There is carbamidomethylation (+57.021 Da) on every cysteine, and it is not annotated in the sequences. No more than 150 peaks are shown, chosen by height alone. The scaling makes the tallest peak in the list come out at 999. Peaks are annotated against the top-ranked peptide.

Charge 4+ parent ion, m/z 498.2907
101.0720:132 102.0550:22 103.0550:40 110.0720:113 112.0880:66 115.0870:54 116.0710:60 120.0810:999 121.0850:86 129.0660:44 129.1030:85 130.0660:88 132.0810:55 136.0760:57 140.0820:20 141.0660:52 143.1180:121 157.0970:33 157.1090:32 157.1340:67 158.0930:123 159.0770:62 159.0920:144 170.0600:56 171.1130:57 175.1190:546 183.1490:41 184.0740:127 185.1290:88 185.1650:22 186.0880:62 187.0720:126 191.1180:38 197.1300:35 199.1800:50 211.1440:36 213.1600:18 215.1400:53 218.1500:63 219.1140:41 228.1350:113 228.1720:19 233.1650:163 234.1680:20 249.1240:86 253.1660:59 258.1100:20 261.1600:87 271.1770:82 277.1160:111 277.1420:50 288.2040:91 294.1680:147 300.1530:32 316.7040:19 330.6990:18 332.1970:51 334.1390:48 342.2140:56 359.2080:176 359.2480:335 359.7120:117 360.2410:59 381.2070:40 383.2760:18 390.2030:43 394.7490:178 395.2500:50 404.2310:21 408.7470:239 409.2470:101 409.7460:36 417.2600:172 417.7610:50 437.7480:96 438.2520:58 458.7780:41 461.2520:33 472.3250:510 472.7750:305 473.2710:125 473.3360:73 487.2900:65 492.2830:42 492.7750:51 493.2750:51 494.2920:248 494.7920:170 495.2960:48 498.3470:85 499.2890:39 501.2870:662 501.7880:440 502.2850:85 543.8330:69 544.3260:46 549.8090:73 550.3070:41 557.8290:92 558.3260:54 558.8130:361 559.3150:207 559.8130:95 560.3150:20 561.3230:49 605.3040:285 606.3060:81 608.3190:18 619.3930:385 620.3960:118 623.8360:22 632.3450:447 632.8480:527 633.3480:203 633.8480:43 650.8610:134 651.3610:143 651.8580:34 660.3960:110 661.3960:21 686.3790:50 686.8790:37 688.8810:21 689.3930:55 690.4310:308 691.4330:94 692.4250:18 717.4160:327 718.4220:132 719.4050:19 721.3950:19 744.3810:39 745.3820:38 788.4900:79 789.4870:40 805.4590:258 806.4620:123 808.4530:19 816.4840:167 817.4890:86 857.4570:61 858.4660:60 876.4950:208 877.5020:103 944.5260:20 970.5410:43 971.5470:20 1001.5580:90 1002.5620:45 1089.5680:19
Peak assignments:
m/z 175.1190: y1+ +R
m/z 288.2040: y2+ +L
m/z 472.3250: y4+ +LA
m/z 619.3930: y5+ +F
m/z 690.4310: y6+ +A
m/z 805.4590: y7+ +D
m/z 876.4950: y8+ +A
m/z 294.1680: b2+ +HR
m/z 561.3230: b5+ +PIG
m/z 660.3960: b6+ +V
m/z 330.6990: b6++
m/z 717.4160: b7+ +G
m/z 359.2080: b7++
m/z 816.4840: b8+ +V
m/z 408.7470: b8++
m/z 472.7750: b9++ +Q
m/z 1001.5580: b10+ +G
m/z 501.2870: b10++
m/z 557.8290: b11++ +L
m/z 650.8610: b13++ +AD
m/z 686.3790: b14++ +A
m/z 157.1090: y1-H2O+
m/z 158.0930: y1-NH3+
m/z 271.1770: y2-NH3+
m/z 342.2140: y3-NH3+
m/z 277.1420: b2-NH3+
m/z 492.2830: b10-H2O++
m/z 492.7750: b10-NH3++
m/z 788.4900: a8+
m/z 129.1030: GV-CO internal
m/z 143.1180: IG-CO internal
m/z 157.0970: GV internal
m/z 157.1340: LA-CO internal
m/z 159.0770: AD-CO internal
m/z 171.1130: IG internal
m/z 183.1490: PI-CO internal
m/z 185.1290: LA internal
m/z 186.0880: QG internal
m/z 187.0720: AD internal
m/z 191.1180: AF-CO internal
m/z 211.1440: PI internal
m/z 219.1140: AF internal
m/z 228.1350: VQ internal
m/z 233.1650: FL-CO internal
m/z 258.1100: ADA internal
m/z 261.1600: FL internal
m/z 332.1970: AFL internal
m/z 334.1390: DAF internal
m/z 101.0720: immonium Q
m/z 110.0720: immonium H
m/z 112.0880: immonium R-NH3
m/z 120.0810: immonium F
m/z 121.0850: immonium F 13C
m/z 234.1680: FL-CO internal 13C
m/z 359.7120: b7++ 13C
m/z 409.2470: b8++ 13C
m/z 409.7460: b8++ 13C2
m/z 493.2750: b10-NH3++ 13C
m/z 501.7880: b10++ 13C
m/z 502.2850: b10++ 13C2
m/z 558.3260: b11++ 13C
m/z 620.3960: y5+ 13C
m/z 651.3610: b13++ 13C
m/z 651.8580: b13++ 13C2
m/z 661.3960: b6+ 13C
m/z 686.8790: b14++ 13C
m/z 691.4330: y6+ 13C
m/z 718.4220: b7+ 13C
m/z 789.4870: a8+ 13C
m/z 806.4620: y7+ 13C
m/z 817.4890: b8+ 13C
m/z 877.5020: y8+ 13C
m/z 1002.5620: b10+ 13C
Possible sequences:
1) HRPIGVGVQGLADAFLALR, 99%
Mods: none | Calculated monoisotopic mass: 1989.1272 Da | Error: +3.3 ppm | Bonds covered: 14 of 18 | From protein: Ribonucleoside-diphosphate reductase large chain (rnr-1, Q9UW15) | Protein positions: 499-517 | Species: Neurospora crassa | Precursor neutral mass: 1989.134 Da

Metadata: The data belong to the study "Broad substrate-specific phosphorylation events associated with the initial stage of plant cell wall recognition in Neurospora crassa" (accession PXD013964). Taxonomy: Neurospora crassa. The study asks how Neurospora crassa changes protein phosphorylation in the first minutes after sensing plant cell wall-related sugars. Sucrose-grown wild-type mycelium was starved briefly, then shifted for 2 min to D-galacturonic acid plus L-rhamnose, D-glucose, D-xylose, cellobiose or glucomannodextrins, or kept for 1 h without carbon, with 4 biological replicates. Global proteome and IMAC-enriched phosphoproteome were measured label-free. Digestion enzyme: trypsin. Source instrument: Q Exactive.